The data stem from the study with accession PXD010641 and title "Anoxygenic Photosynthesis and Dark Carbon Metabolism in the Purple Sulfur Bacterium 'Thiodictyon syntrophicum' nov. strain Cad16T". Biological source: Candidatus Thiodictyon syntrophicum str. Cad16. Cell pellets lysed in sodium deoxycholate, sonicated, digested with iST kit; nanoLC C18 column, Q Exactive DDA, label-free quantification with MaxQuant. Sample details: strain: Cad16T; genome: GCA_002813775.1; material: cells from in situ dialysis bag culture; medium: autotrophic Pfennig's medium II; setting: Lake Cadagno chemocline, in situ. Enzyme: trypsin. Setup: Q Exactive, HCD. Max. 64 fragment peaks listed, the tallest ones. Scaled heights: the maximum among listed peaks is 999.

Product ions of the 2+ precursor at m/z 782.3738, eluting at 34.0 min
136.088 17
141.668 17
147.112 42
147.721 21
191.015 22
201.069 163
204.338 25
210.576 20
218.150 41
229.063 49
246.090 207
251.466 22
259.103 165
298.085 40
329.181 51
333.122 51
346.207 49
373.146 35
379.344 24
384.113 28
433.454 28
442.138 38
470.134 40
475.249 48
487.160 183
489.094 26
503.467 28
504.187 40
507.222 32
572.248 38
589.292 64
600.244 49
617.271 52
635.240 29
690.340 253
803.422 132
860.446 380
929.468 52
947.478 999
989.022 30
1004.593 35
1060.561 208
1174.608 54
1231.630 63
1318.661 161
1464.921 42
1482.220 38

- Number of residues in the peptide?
  Its length is 15 residues.

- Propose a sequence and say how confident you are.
  MNSGNISGLTNEQAK
Probability: 99%

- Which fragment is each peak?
  147.112 y1; 218.150 y2; 346.207 y3; 475.249 y4; 589.292 y5; 690.340 y6; 803.422 y7; 860.446 y8; 947.478 y9; 1060.561 y10; 1174.608 y11; 1231.630 y12; 1318.661 y13; 246.090 b2; 333.122 b3; 504.187 b5; 617.271 b6; 329.181 y3-NH3; 929.468 y9-H2O; 229.063 b2-NH3; 487.160 b5-NH3; 600.244 b6-NH3; 259.103 internal-NSG; 373.146 internal-NSGN

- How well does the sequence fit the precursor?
  Since the calculated m/z is 782.3752, the error works out to -1.8 ppm.

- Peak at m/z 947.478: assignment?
  At m/z 947.478: y9, corresponding to the last 9 residues (SGLTNEQAK), charge 1+.